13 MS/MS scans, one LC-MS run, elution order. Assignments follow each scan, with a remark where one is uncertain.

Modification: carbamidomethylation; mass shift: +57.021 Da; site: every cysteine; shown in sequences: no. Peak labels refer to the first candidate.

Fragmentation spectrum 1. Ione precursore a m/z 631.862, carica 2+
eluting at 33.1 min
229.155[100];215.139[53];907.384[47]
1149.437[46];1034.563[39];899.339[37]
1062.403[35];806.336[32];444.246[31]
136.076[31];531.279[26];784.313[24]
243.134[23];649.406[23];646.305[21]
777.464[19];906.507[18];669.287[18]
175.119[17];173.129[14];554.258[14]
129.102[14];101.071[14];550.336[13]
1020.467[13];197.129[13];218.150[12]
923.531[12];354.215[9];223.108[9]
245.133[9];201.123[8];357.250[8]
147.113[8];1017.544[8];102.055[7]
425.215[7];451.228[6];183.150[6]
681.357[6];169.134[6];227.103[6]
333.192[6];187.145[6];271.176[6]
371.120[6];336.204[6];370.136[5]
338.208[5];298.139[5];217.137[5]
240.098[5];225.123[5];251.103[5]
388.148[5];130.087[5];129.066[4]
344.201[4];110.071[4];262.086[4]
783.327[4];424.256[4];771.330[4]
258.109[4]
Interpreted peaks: {"y2 +PI": 229.155, "b3 +KPQ": 354.215, "b5 +PV": 550.336, "b6 +V": 649.406, "b7 +Q": 777.464, "b8 +E": 906.507, "b9 +Q": 1034.563, "b3-H2O": 336.204, "b9-NH3": 1017.544, "QPVV internal": 424.256, "PVVQEQ internal": 681.357, "imm Q": 101.071, "imm E": 102.055}
Assignment: KPQPVVQEQPI
Conf.: 0.99
PTMs: none

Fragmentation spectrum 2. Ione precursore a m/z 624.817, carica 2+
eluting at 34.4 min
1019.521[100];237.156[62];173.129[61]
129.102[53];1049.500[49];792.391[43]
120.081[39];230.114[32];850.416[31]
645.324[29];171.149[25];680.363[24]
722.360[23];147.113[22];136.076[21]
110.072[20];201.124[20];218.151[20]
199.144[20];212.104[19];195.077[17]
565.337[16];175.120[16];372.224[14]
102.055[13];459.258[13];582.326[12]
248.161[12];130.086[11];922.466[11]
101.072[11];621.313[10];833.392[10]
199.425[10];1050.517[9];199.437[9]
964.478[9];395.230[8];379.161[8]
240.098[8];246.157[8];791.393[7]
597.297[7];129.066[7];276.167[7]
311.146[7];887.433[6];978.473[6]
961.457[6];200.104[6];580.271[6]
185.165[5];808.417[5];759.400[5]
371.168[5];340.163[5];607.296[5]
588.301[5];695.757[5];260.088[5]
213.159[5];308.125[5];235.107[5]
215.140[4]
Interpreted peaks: {"y1 +K": 147.113, "y2 +T": 248.161, "y3 +F": 395.230, "y5 +GL": 565.337, "y6 +N(+0.98)": 680.363, "y7 +Q": 808.417, "y8 +N": 922.466, "y9 +P": 1019.521, "b2 +TQ": 230.114, "y1-H2O": 129.102, "y1-NH3": 130.086, "y7-NH3": 791.393, "b2-H2O": 212.104, "QPN internal": 340.163, "imm Q": 101.072, "imm F": 120.081}
Assignment: TQPNQN(+0.98)GLFTK
Conf.: 0.99
PTMs: deamidation on N6

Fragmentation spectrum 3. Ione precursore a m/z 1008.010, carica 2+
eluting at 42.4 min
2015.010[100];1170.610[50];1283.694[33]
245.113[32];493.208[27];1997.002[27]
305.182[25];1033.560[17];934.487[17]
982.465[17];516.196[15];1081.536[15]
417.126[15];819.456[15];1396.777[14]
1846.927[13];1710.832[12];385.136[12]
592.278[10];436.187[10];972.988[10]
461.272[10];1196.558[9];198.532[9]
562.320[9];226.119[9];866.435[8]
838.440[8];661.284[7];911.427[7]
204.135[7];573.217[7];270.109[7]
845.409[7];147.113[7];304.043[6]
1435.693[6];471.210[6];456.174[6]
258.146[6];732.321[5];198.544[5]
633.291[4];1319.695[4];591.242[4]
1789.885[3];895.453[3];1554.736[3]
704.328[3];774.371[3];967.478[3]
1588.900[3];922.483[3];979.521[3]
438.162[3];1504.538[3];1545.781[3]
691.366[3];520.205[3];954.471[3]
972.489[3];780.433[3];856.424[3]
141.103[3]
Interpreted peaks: {"y1 +K": 147.113, "y2 +G": 204.135, "y3 +T": 305.182, "y5 +GV": 461.272, "y6 +T": 562.320, "y7 +E": 691.366, "y8 +K": 819.456, "y9 +D": 934.487, "y10 +V": 1033.560, "y11 +H": 1170.610, "y12 +L": 1283.694, "y13 +L": 1396.777, "y14 2+ +Y": 780.433, "y16 +N(+0.98)D": 1789.885, "y16 2+": 895.453, "y17 +G": 1846.927, "y18 2+ +P": 972.489, "b3 +APG": 226.119, "b5 +N(+0.98)D": 456.174, "b7 +YL": 732.321, "b8 +L": 845.409, "b9 +H": 982.465, "b10 +V": 1081.536, "b11 +D": 1196.558, "b14 +KET": 1554.736, "b16 +GV": 1710.832, "b5-H2O": 438.162, "b13-H2O": 1435.693, "a2": 141.103, "a7": 704.328, "a9": 954.471, "precursor": 2015.010, "KE internal": 258.146, "PGN(+0.98) internal": 270.109, "PGN(+0.98)D internal": 385.136, "PGN(+0.98)DYL internal": 661.284}
Assignment: APGN(+0.98)DYLLHVDKETGVTGK
Conf.: 0.95
PTMs: deamidation on N4

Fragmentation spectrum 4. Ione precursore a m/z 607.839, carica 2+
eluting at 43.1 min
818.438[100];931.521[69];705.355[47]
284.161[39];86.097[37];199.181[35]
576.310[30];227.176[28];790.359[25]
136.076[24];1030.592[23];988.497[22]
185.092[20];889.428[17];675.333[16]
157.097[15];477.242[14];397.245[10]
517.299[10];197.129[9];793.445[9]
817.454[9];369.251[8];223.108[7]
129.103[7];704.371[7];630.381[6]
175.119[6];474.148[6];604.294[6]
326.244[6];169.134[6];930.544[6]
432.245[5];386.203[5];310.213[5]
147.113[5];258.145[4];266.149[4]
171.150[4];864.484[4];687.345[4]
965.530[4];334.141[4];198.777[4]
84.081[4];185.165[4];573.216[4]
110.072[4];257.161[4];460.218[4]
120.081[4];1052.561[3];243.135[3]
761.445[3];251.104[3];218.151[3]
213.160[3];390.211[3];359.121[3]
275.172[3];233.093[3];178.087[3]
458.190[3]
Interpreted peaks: {"y1 +R": 175.119, "y4 +SGA": 390.211, "y5 +S": 477.242, "y6 +V": 576.310, "y7 +Q(+0.98)": 705.355, "y8 +L": 818.438, "y9 +I": 931.521, "y10 +V": 1030.592, "b2 +SP": 185.092, "b3 +V": 284.161, "b4 +I": 397.245, "y5-NH3": 460.218, "y7-H2O": 687.345, "b3-H2O": 266.149, "a2": 157.097, "a4": 369.251, "PV-CO internal": 169.134, "VI-CO internal": 185.165, "PV internal": 197.129, "IL-CO internal": 199.181, "VI internal": 213.160, "IL internal": 227.176, "LQ(+0.98) internal": 243.135, "PVI internal": 310.213, "VIL internal": 326.244, "imm L/I": 86.097}
Assignment: SPVILQ(+0.98)VSSGAR
Conf.: 0.99
PTMs: deamidation on Q6

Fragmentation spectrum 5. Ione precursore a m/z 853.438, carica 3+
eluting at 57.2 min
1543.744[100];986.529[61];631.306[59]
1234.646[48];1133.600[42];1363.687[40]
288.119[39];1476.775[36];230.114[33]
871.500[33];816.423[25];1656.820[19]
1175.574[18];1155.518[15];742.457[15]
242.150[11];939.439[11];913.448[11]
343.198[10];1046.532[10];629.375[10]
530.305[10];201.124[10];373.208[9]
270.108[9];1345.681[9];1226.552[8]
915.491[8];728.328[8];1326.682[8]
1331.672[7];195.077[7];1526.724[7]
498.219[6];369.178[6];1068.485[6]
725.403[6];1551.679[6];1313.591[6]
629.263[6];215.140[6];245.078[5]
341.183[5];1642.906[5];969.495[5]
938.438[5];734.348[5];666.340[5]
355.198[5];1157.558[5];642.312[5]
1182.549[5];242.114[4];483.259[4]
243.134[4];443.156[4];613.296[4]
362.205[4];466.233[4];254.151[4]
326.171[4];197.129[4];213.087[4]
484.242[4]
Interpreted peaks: nothing assigned
Assignment: none found

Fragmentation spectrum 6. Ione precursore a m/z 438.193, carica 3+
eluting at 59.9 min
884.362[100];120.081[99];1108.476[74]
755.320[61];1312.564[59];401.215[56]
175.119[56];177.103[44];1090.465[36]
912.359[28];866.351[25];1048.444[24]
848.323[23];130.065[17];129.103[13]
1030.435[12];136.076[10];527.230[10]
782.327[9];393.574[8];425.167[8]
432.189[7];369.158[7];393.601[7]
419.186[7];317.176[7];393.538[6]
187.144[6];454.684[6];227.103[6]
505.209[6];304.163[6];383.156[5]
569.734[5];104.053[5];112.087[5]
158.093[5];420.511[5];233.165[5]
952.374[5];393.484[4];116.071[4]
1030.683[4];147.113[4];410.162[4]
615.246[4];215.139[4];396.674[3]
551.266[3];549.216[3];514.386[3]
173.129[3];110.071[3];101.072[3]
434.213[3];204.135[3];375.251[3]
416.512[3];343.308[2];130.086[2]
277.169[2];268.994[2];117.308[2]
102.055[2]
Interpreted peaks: {"y1 +R": 175.119, "y2 +E": 304.163, "y3 +P": 401.215, "y7 2+": 454.684, "y9 +SL": 1108.476, "y10 3+ +F": 419.186, "b8": 912.359, "y1-NH3": 158.093, "y9-H2O": 1090.465, "a2": 177.103, "a8": 884.362, "precursor-H2O 3+": 432.189, "precursor": 1312.564, "PE internal": 227.103, "imm E": 102.055, "imm R-NH3": 112.087, "imm F": 120.081}
Assignment: GFSLPGWEPER with a calcium ion in place of two protons (+37.947 Da); the site is not settled
Conf.: 0.90

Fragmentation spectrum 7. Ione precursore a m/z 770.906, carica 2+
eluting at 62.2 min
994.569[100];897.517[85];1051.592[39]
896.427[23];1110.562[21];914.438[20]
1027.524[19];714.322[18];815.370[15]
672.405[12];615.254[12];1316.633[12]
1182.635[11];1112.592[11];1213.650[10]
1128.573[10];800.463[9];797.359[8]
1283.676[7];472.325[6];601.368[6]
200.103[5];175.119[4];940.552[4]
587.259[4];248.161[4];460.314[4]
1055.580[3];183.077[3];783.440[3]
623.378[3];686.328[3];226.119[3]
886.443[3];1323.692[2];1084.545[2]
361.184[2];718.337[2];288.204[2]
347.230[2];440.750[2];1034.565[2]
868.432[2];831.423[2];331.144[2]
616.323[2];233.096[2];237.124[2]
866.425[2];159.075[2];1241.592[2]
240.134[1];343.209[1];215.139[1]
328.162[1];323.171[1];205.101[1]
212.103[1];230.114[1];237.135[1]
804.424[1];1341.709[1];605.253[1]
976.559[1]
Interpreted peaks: {"y2 +TK": 248.161, "y3 +V": 347.230, "y4 +L": 460.314, "y5 +Y": 623.378, "y8 +GIF": 940.552, "y9 +N(+0.98)": 1055.580, "y10 +G": 1112.592, "y11 +T": 1213.650, "y12 +Q": 1341.709, "b2 +AQ": 200.103, "b3 +Q": 328.162, "y12-H2O": 1323.692, "b2-NH3": 183.077}
Assignment: AQQTGN(+0.98)GIFYLVTK
Conf.: 0.90
PTMs: deamidation on N6

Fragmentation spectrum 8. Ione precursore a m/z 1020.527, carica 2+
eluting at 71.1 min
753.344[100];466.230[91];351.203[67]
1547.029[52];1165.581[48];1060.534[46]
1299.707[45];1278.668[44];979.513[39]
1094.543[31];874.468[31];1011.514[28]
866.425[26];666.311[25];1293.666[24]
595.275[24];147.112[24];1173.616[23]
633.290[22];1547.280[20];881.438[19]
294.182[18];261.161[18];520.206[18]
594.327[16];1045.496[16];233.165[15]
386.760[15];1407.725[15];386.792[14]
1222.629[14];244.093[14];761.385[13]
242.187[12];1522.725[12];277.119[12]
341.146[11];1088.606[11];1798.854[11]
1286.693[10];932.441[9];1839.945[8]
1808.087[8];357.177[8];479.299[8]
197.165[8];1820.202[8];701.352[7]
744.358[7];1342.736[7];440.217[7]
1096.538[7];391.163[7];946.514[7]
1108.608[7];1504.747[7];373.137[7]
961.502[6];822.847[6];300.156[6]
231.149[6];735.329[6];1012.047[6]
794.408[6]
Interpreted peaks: {"y1 +K": 147.112, "y2 +F": 294.182, "y3 +G": 351.203, "y4 +N(+0.98)": 466.230, "y5 +E": 595.275, "y6 +A": 666.311, "y7 +S": 753.344, "y8 +I": 866.425, "y9 +L": 979.513, "y10 +D": 1094.543, "y11 +A": 1165.581, "y12 +I": 1278.668, "b2 +KL": 242.187, "b6": 761.385, "b7 +I": 874.468, "b9 +AD": 1060.534, "b10 +L": 1173.616, "b11 +I": 1286.693, "y7-H2O": 735.329, "y9-H2O": 961.502, "b6-NH3": 744.358, "precursor-NH3 2+": 1011.514, "LF-CO internal": 233.165, "EN internal": 244.093, "LF internal": 261.161, "FE internal": 277.119, "IAD internal": 300.156, "NEI internal": 357.177, "ENE internal": 373.137, "FEN internal": 391.163, "FENE internal": 520.206}
Assignment: KLFENEIADLISAEN(+0.98)GFK selected as M+1
Conf.: 0.90
PTMs: deamidation on N15

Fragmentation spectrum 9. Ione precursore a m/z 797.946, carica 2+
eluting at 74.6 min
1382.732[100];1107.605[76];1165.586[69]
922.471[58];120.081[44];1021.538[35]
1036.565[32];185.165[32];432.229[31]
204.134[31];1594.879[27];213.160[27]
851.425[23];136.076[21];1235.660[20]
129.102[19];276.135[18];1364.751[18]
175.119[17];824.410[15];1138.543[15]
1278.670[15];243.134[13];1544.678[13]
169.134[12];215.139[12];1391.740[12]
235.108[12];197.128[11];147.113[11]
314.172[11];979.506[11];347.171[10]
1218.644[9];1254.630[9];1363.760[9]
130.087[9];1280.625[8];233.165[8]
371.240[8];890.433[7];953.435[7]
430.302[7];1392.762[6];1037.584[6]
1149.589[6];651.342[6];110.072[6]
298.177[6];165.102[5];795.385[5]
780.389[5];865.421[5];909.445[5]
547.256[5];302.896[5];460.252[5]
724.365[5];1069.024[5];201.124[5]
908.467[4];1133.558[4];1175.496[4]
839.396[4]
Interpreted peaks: {"y1 +K": 147.113, "y2 +G": 204.134, "y4 +LL": 430.302, "y7 +EQD(+21.98)": 824.410, "y9 +LV": 1036.565, "y10 +A": 1107.605, "y11 +Q": 1235.660, "y12 +F": 1382.732, "b2 +LV": 213.160, "b10": 1165.586, "b11 +L": 1278.670, "y1-H2O": 129.102, "y1-NH3": 130.087, "y11-NH3": 1218.644, "a2": 185.165, "precursor": 1594.879, "FQ internal": 276.135, "FQA internal": 347.171, "FQAL internal": 460.252, "imm F": 120.081}
Assignment: LVFQALVEQDLLGK with a sodium ion in place of a proton (+21.982 Da); the site is not settled
Conf.: 0.90

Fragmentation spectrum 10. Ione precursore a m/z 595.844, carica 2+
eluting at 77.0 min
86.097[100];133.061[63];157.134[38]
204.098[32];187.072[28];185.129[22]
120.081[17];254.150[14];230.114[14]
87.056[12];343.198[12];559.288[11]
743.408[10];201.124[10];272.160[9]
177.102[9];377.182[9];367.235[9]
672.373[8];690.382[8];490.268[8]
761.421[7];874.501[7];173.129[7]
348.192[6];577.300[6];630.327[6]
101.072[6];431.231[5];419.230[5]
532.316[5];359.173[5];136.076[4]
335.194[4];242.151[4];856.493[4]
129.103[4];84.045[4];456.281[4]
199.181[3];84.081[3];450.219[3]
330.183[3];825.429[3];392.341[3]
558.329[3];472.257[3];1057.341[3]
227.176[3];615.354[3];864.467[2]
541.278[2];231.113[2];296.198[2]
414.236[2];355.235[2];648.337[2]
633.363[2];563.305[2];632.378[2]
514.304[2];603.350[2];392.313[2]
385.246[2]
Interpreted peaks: {"y1 +N": 133.061, "y2 +A": 204.098, "y5 +QII": 558.329, "b2 +AI": 185.129, "b3 +S": 272.160, "b4 +L": 385.246, "b5 +F": 532.316, "b6 +T": 633.363, "b7 +Q": 761.421, "b8 +I": 874.501, "y2-NH3": 187.072, "b3-H2O": 254.150, "b4-H2O": 367.235, "b5-H2O": 514.304, "b6-H2O": 615.354, "b7-H2O": 743.408, "b8-H2O": 856.493, "a2": 157.134, "IS-CO internal": 173.129, "II-CO internal": 199.181, "IS internal": 201.124, "II internal": 227.176, "TQ internal": 230.114, "QI internal": 242.151, "SLF-H2O internal": 330.183, "TQI internal": 343.198, "SLF internal": 348.192, "QII internal": 355.235, "FTQ-H2O internal": 359.173, "FTQ internal": 377.182, "TQII internal": 456.281, "LFTQ internal": 490.268, "imm Q-NH3": 84.045, "imm L/I": 86.097, "imm N": 87.056, "imm Q": 101.072, "imm F": 120.081}
Assignment: AISLFTQIIAN
Conf.: 0.99
PTMs: none

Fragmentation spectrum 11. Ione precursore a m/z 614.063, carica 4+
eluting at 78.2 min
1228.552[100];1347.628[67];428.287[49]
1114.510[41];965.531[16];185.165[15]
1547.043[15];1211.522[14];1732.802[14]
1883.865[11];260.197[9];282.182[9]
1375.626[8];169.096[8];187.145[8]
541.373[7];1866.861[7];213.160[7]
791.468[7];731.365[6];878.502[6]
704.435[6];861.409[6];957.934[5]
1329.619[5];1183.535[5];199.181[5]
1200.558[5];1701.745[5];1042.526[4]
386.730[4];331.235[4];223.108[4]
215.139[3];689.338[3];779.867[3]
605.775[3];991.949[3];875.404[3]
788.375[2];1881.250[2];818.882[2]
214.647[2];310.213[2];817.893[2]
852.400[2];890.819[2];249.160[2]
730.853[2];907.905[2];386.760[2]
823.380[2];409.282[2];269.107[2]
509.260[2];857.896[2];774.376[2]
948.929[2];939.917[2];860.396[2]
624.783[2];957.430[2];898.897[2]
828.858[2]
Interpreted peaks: {"y2 +LK": 260.197, "y3 +A": 331.235, "y4 +P": 428.287, "y4 2+": 214.647, "y5 +L": 541.373, "y6 +Y": 704.435, "y7 +S": 791.468, "y8 +S": 878.502, "y9 +S": 965.531, "y15 2+": 818.882, "y17 2+ +YN": 957.430, "b2 +VL": 213.160, "b10": 1114.510, "b11 +N": 1228.552, "b12 +F": 1375.626, "y17-NH3 2+": 948.929, "b4-H2O": 409.282, "b11-NH3": 1211.522, "a2": 185.165, "a11": 1200.558, "a12": 1347.628, "PA internal": 169.096, "LT-CO internal": 187.145, "LT internal": 215.139, "LPA internal": 282.182}
Assignment: VLLTIYNSGDNFLSSSYLPALK and a calcium ion in place of two protons (+37.947 Da), position not fixed by the fragments
Conf.: 0.90

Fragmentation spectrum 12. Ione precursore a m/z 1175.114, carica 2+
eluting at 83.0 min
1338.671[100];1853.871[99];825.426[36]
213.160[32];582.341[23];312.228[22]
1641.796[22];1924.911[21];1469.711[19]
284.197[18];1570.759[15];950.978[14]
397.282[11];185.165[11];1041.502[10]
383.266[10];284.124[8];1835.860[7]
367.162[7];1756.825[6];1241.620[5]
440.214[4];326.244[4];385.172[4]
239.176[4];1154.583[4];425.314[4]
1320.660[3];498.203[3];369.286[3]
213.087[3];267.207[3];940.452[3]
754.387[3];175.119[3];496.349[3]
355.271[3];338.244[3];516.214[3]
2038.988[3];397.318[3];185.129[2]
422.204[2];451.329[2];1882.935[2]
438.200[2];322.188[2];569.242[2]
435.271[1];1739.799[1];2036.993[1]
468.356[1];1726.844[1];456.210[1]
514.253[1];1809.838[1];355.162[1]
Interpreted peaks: {"y1 +R": 175.119, "y2 +F": 322.188, "y3 +I": 435.271, "y4 +F": 582.341, "y6 +GD": 754.387, "y7 +A": 825.426, "y8 +D": 940.452, "y9 +T": 1041.502, "y10 +I": 1154.583, "y11 +S": 1241.620, "y12 +P": 1338.671, "y16": 1756.825, "y17 +P": 1853.871, "y18 +A": 1924.911, "b2 +VL": 213.160, "b3 +V": 312.228, "b4 +I": 425.314, "b5 +A": 496.349, "y12-H2O": 1320.660, "y16-NH3": 1739.799, "y17-H2O": 1835.860, "a2": 185.165, "a4": 397.318, "a5": 468.356, "IA internal": 185.129, "VIA internal": 284.197, "LVI internal": 326.244, "LVIA internal": 397.282, "PSITD internal": 514.253, "PAAT(+27.99)M(+15.99) internal": 516.214}
Assignment: VLVIAPAAT(+27.99)M(+15.99)PSITDAGDFIFR
Conf.: 0.85
Alternative assignments: other, 0.15
PTMs: formylation on T9 and oxidation on M10

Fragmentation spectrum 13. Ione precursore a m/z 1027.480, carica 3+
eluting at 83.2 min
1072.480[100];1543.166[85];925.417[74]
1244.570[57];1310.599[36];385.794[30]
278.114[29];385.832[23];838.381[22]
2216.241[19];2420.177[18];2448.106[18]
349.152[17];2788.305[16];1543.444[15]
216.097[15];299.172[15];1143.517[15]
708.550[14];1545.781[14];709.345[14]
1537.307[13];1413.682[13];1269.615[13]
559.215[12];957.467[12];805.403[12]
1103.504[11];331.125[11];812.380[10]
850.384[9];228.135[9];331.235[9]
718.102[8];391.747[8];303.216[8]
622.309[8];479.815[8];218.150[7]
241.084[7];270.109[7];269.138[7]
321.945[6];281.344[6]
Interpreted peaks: {"y2 +AK": 218.150, "y3 +L": 331.235, "y5 +CM": 622.309, "y6 +S": 709.345, "y7 +E": 838.381, "y8 +S": 925.417, "y9 +F": 1072.480, "y10 +A": 1143.517, "y11 +T": 1244.570, "b10": 957.467, "LAN internal": 299.172, "ADGS internal": 331.125}
Assignment: IGSNTLANADGSMNLDFITAFSESCMLAK selected as M+2
Conf.: 0.55
Alternative assignments: IGSNTLANADGSMN(+0.98)LDFITAFSESCMLAK selected as M+1, 0.30; other, 0.15

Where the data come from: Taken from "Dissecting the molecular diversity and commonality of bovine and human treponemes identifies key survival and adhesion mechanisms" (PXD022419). Sample details: organism: Treponema phagedenis; material: cell pellet. Digestion was done with trypsin. Data were collected on Q Exactive.